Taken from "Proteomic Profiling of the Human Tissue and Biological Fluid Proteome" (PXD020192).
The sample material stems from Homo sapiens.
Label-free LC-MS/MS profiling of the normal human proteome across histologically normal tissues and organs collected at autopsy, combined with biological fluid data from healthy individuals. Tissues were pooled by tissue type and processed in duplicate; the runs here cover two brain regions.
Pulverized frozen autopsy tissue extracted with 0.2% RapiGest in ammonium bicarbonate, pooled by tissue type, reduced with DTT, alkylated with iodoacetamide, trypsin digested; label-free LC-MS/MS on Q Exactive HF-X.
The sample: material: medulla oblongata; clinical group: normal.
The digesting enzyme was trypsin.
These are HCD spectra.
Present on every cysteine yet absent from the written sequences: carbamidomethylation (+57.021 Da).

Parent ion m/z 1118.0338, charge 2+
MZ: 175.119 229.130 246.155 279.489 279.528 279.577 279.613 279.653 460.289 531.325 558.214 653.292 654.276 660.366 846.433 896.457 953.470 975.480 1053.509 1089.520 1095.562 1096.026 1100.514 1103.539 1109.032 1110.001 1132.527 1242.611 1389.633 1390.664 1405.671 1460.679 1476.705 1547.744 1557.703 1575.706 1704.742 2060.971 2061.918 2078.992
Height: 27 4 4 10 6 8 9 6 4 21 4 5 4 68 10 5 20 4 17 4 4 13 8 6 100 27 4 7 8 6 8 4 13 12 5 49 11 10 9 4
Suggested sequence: EAENNLAAYRQEADEATLAR [99%]
PTMs: none; Formula: C92H147N29O36; Theoretical neutral mass: 2234.0564 Da; Precursor mass error: -1.5 ppm; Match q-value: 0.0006; Protein's organism: Homo sapiens; Measured neutral mass: 2234.053 Da; Order not shown by the fragments: A2-E3, L6-R10, T17-L18
Fragment annotation: 175.12 y1; 229.13 y2-NH3; 246.16 y2; 460.29 y4; 531.33 y5; 558.21 b5; 653.29 b6-H2O; 654.28 b6-NH3; 660.37 y6; 846.43 y8; 896.46 y16^2; 953.47 y17^2; 975.48 y9; 1053.51 y19^2; 1103.54 y10; 1109.03 precursor-H2O^2; 1132.53 b10; 1242.61 y11-NH3; 1389.63 b12; 1405.67 y12-NH3; 1460.68 b13; 1476.71 y13-NH3; 1547.74 y14-NH3; 1557.70 b14-H2O; 1575.71 b14; 1704.74 b15; 2060.97 b19